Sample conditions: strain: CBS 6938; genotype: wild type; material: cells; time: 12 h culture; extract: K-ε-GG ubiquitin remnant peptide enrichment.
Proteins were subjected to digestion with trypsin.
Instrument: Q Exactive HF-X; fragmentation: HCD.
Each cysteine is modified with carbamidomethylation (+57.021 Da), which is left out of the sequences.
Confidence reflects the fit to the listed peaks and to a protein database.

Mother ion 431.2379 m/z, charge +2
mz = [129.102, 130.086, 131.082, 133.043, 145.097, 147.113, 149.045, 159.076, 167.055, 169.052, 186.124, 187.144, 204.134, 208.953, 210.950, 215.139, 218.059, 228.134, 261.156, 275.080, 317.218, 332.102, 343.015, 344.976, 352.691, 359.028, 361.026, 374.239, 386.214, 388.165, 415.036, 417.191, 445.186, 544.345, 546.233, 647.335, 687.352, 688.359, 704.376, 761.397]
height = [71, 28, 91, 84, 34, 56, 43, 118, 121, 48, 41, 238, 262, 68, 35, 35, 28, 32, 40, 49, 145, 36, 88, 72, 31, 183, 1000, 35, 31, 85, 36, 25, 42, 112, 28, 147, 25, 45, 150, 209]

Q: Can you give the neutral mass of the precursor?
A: It is 860.461 Da, since (m/z − 1.00728) × 2 gives that value.

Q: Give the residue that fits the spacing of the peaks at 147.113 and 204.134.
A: The gap comes to 57.021. The residue that fits is glycine (G), residue mass 57.021.

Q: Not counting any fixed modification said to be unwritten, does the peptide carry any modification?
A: None to report.

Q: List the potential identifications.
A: TITGDLGGK (near certain)

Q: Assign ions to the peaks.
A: 129.10: y1-H2O, 130.09: y1-NH3, 147.11: y1, 186.12: y2-H2O, 187.14: a2, 204.13: y2, 215.14: b2, 228.13: internal-LGG, 261.16: y3, 374.24: y4, 647.34: y7
Likely also present: TGCNILGK (2+), giving 159.08: b2, 317.22: y3, 544.35: y5, 546.23: b5, 704.38: y6, 761.40: y7